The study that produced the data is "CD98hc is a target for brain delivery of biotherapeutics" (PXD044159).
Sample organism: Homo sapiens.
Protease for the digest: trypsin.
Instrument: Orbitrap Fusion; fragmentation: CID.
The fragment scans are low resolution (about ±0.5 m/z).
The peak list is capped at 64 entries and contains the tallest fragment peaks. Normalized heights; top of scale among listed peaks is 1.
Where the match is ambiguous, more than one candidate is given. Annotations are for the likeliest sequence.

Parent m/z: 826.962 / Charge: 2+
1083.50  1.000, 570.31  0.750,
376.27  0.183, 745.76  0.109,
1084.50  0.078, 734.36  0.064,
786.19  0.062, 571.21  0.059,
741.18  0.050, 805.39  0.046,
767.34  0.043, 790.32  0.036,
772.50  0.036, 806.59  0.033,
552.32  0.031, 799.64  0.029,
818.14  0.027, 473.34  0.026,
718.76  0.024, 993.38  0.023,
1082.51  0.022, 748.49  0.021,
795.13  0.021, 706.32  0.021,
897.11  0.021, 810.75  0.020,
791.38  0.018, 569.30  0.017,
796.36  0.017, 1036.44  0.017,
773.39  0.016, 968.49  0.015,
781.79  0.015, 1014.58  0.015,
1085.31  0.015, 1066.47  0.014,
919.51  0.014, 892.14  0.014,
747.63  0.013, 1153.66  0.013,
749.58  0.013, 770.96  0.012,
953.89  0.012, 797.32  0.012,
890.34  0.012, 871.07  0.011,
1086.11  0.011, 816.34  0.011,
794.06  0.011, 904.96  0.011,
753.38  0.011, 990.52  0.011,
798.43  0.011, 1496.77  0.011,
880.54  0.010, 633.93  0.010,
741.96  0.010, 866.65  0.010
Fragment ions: {"y1+": 376.27, "y2+": 473.34, "y3+": 570.31, "y7+": 1082.51, "b5+": 734.36, "b7+": 968.49, "b8+": 1083.50, "y3-H2O+": 552.32, "y5-NH3+": 805.39, "a5+": 706.32, "parent-H2O++": 818.14, "b8+ iso1": 1084.50}
Possible sequences:
* [+229.1629]-VGQGYPHDPPK[+229.1629], probability 0.99
Modifications: a TMT 6/10/11-plex tag on the N-terminus and a TMT 6/10/11-plex tag on K11; Calculated mass: 1651.9088 Da; Explained intensity: 70%; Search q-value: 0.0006; Protein: NEDD8-conjugating enzyme Ubc12 (UBE2M, P61081); Residues: 82-92; Order taken from the database: V1-G4, P6-H7